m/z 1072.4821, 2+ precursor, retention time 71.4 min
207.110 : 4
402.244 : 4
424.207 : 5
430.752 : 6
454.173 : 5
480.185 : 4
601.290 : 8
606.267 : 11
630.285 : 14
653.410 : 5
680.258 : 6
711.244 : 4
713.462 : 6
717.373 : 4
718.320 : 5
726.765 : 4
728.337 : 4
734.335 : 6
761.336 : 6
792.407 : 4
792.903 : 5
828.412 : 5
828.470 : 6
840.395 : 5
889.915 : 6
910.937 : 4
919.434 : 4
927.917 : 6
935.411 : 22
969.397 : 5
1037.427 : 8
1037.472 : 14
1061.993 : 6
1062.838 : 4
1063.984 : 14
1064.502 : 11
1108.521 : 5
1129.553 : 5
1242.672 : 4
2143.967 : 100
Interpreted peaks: 2143.97 -> parent, 935.41 -> y8, 1063.98 -> parent-NH3++, 1037.47 -> b10, 630.29 -> b7, 761.34 -> b8, 927.92 -> y17-NH3++, 1108.52 -> b11
ID: SQGASQAMLYATGLNEEDMK 0.90
Mods: none
Theoretical neutral mass: 2142.9562 Da
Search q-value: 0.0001
Protein match: Dihydroxy-acid dehydratase, mitochondrial (SPAC17G8.06c, Q10318)
Position in protein: 49-68
Species: Schizosaccharomyces pombe

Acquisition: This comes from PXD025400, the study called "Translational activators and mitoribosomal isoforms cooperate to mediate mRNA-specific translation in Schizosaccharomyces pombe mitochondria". The sample material stems from Schizosaccharomyces pombe 927. The sample: material: mitochondria; extract: anti-cMyc immunoprecipitate. The peptides result from digestion with trypsin. The measurements were made on timsTOF Pro.